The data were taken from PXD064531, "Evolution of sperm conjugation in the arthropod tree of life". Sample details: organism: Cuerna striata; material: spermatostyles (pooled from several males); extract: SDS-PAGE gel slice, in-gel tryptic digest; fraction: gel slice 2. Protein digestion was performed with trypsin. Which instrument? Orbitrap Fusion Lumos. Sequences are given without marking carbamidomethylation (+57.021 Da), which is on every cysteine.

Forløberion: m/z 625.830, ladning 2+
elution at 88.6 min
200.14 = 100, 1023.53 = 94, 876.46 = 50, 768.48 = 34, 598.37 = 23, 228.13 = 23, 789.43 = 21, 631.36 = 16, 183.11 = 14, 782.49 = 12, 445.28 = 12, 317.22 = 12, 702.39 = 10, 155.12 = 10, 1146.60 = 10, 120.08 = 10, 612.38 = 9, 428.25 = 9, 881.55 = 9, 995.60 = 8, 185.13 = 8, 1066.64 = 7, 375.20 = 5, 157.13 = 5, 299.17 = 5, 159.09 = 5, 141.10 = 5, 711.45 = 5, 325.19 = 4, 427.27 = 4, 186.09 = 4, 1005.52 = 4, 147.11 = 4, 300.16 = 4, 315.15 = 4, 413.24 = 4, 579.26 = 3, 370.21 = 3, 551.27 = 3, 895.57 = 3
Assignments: 147.11: y1 | 317.22: y3 | 445.28: y4 | 631.36: y5 | 702.39: y6 | 789.43: y7 | 876.46: y8 | 1023.53: y9 | 228.13: b2 | 375.20: b3 | 427.27: y4-H2O | 428.25: y4-NH3 | 1005.52: y9-H2O | 200.14: a2 | 186.09: int(QG) | 299.17: int(QGL) | 315.15: int(WQ) | 120.08: immonium F | 159.09: immonium W
Hits: {"NIFSSAWQGLK": "almost certain"}
Modified residues: none
Theoretical neutral mass: 1249.6455 Da
Matched intensity: 68%
Backbone bonds with an ion: 8 of 10
From protein: GH18 domain-containing protein (g.25229, A0A1B6GWC3)
Residues whose order the peaks leave open: N1-I2, G9-L10
Another precursor seems to contribute: ALANLGLPINVR/2 at m/z 625.88, with 185.13: b2 | 370.21: b4 | 598.37: y5 | 711.45: y6 | 768.48: y7 | 881.55: y8 | 995.60: y9 | 1066.64: y10